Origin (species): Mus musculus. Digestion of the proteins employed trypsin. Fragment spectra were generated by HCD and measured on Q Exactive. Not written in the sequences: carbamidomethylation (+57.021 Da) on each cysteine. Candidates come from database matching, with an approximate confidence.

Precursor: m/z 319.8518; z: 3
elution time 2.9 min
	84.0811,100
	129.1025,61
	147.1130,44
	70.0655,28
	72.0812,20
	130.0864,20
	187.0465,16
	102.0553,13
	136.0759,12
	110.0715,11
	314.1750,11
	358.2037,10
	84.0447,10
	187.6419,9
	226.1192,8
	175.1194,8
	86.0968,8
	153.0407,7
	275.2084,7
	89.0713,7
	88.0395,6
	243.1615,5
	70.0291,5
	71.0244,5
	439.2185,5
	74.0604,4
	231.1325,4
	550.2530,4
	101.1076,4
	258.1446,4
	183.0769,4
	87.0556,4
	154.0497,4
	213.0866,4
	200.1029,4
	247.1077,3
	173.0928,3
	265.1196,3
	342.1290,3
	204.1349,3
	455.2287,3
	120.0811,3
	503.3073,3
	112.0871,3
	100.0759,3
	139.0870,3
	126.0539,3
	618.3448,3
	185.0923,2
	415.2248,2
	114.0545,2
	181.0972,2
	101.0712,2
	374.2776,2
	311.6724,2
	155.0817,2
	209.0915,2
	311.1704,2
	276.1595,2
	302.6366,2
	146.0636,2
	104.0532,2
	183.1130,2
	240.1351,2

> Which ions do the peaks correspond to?
147.1130 y1 +K; 74.0604 y1^2; 275.2084 y2 +K; 374.2776 y3 +V; 187.6419 y3^2; 618.3448 y5 +DE; 358.2037 y6^2 +P; 415.2248 y7^2 +N; 455.2287 b4; 129.1025 y1-18; 130.0864 y1-17; 243.1615 y4-18^2; 226.1192 b2-17; 101.1076 a1; 314.1750 precursor-17^3; 342.1290 PDE internal; 70.0655 imm. P; 72.0812 imm. V; 84.0447 imm. E-18; 84.0811 imm. K-17; 87.0556 imm. N; 88.0395 imm. D; 102.0553 imm. E

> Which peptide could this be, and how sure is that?
KNPDEVKK
How sure: 99%
Runners-up: none

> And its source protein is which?
Parvalbumin alpha (Pvalb, P32848), residues 39 to 46.

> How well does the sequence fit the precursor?
The deviation from the calculated m/z of 319.8503 is +4.7 ppm.

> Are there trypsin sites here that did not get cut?
Cleavage was missed after K1 and K7, for a total of 2.